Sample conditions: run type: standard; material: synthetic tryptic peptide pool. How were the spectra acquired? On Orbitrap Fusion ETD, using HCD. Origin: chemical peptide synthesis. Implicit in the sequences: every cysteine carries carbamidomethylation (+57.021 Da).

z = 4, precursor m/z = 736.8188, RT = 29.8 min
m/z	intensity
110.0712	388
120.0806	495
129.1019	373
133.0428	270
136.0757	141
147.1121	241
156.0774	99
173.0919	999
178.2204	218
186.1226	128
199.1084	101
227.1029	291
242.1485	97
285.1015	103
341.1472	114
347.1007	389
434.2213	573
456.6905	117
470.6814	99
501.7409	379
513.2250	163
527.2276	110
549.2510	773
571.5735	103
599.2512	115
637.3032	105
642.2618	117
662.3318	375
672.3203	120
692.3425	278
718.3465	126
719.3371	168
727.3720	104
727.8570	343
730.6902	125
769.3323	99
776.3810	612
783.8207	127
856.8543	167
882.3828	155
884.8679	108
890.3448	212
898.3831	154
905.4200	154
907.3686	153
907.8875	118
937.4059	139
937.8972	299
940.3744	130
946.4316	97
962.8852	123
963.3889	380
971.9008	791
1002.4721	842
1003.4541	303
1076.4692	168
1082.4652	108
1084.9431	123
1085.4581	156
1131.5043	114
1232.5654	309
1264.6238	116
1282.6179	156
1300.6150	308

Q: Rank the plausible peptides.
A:
#1 CGECGKTFIQCSHFTEPENIDTGEK 99%

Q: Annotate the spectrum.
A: imm. H 110.0712; imm. F 120.0806; y1-H2O+ 129.1019; a1+ 133.0428; y1+ 147.1121; int(GK) 186.1226; int(EP-CO) 199.1084; int(EP) 227.1029; int(IQ) 242.1485; int(PEN) 341.1472; b3+ 347.1007; y4+ 434.2213; b8++ 470.6814; y9++ 501.7409; b9++ 527.2276; y5+ 549.2510; b14+++ 571.5735; y6+ 662.3318; y7+ 776.3810; b14++ 856.8543; y15++ 882.3828; b15-H2O++ 898.3831; y8+ 905.4200; b15++ 907.3686; y16-H2O++ 937.4059; y16-NH3++ 937.8972; b8+ 940.3744; y16++ 946.4316; b16-H2O++ 962.8852; b16-NH3++ 963.3889; b16++ 971.9008; y9+ 1002.4721; y18++ 1076.4692; b18++ 1084.9431; b18++ 13C 1085.4581; y10+ 1131.5043; y11+ 1232.5654

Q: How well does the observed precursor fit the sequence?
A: The error is -0.4 ppm, given a calculated m/z of 736.8191.

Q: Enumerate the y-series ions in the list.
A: y1, y4, y5, y6, y7, y8, y9, y10, y11, y15, y16 and y18.

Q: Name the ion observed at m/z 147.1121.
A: You are looking at y1+ at m/z 147.1121, which corresponds to the last residue (K), charge 1+.

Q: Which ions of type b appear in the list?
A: b3, b8, b9, b14, b15, b16 and b18.